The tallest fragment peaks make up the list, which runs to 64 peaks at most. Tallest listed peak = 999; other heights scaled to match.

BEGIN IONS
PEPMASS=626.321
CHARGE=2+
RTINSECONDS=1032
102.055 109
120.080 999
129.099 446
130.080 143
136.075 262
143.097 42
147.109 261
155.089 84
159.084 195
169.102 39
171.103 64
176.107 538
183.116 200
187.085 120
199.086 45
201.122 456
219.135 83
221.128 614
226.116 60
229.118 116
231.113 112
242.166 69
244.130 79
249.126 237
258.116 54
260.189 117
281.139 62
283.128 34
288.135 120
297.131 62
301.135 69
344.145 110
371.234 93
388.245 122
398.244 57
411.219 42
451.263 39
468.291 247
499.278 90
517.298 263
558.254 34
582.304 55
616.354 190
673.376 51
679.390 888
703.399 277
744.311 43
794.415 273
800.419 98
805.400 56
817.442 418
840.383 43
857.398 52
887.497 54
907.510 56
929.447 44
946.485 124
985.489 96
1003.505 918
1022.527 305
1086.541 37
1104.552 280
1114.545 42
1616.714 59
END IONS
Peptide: FTGENSVEQIK [90%]
Elemental formula: C54H86N14O20
Monoisotopic mass: 1250.6143 Da
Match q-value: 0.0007
Observed mass: 1250.627 Da
Peaks accounted for:
imm F 120.080
y9 1003.505
a2 221.128
int(VE-CO) 201.122
y7 817.442
y10 1104.552
y6 703.399
y4 517.298
b2 249.126
y8 946.485
b3-H2O 288.135
int(VE) 229.118
b2-H2O 231.113
imm E 102.055
y7-NH3 800.419
y9-H2O 985.489
y3-NH3 371.234
y10-H2O 1086.541

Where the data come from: Proteins were digested with trypsin.